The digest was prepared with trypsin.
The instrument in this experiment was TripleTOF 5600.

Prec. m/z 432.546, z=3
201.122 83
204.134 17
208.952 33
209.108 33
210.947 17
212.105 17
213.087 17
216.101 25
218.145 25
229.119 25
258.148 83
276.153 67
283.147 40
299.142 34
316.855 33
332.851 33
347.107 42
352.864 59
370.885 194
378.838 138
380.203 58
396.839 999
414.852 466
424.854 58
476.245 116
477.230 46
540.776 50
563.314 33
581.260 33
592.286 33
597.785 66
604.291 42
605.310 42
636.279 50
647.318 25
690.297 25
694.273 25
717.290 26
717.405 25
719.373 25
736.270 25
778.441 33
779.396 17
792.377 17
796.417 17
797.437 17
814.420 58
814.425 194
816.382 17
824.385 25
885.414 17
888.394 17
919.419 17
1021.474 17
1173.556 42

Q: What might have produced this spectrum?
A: TNEHPIQAEEK (very strong, 99%)

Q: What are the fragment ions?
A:
* 216.101 = b2
* 258.148 = y2-H2O
* 276.153 = y2
* 476.245 = y4
* 540.776 = y9 2+
* 597.785 = y10 2+
* 604.291 = y5
* 796.417 = y7-H2O
* 814.425 = y7